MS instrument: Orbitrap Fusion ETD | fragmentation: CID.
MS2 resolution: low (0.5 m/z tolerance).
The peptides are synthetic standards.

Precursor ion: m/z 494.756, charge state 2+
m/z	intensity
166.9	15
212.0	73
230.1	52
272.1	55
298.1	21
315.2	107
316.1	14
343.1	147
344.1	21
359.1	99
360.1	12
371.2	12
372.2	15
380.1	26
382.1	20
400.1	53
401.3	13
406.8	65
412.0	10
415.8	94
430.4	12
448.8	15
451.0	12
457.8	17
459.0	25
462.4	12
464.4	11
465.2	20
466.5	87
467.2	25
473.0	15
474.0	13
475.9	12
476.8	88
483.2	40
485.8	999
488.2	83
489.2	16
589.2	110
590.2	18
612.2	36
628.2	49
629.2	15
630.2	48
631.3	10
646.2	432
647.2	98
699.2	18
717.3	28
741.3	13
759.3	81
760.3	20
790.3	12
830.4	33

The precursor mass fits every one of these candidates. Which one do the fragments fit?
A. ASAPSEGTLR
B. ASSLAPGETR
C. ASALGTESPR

It is C, ASALGTESPR.

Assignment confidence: 99%
Fragment ions:
m/z 485.8: parent-H2O^2
m/z 646.2: y6
m/z 343.1: b4
m/z 589.2: y5
m/z 315.2: a4
m/z 359.1: y3
m/z 647.2: y6 iso1
m/z 415.8: y8^2
m/z 488.2: y4
m/z 759.3: y7
m/z 212.0: b3-H2O
m/z 406.8: y8-H2O^2
m/z 272.1: y2
m/z 400.1: b5
m/z 230.1: b3
m/z 628.2: y6-H2O
m/z 630.2: b7
m/z 483.2: b6-H2O
m/z 612.2: b7-H2O
m/z 830.4: y8
m/z 717.3: b8
m/z 380.1: y7^2
m/z 382.1: b5-H2O
m/z 760.3: y7 iso1
m/z 590.2: y5 iso1
m/z 489.2: y4 iso1
m/z 360.1: y3 iso1
m/z 631.3: b7 iso1